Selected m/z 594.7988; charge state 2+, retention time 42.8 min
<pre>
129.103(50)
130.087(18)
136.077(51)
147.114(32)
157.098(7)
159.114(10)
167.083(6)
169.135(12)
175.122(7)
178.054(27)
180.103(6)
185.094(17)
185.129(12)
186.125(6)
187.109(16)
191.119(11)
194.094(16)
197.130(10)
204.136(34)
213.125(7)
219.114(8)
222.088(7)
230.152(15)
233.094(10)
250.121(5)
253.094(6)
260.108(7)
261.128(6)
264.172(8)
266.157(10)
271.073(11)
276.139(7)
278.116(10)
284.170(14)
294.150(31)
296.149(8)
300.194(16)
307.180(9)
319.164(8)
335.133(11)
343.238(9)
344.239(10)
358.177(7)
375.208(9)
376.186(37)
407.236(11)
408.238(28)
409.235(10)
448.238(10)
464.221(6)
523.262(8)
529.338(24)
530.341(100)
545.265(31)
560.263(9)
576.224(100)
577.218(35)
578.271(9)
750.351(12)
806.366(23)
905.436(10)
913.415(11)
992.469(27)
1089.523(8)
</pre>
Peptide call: VPSVC(cam)QYAHK
Match confidence: very high
Alternatives: none
PTMs: carbamidomethylation on C5
Backbone bonds with an ion: 5 of 9
Source protein: Piwi-like protein Siwi (Siwi, A8D8P8)
Location: 866-875
Taxon: Bombyx mori
Precursor neutral mass: 1187.583 Da
Residues whose order the peaks leave open: S3-V4, C5-A8
Ion assignments: y1 147.114; y2 284.170; y6 806.366; y8 992.469; y9 1089.523; y9 2+ 545.265; b2 197.130; y1-H2O 129.103; y1-NH3 130.087; a2 169.135; Y immonium 136.077

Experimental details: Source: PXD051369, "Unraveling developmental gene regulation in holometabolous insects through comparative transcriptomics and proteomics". Sample: Bombyx mori. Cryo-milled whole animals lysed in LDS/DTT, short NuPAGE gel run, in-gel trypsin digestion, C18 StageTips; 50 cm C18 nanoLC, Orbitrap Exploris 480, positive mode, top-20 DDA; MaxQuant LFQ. Recorded for this sample: material: whole animal; time: egg, freshly laid (white); stage: egg. Proteins were proteolysed with trypsin. Spectra were recorded on Orbitrap Exploris 480 using HCD fragmentation.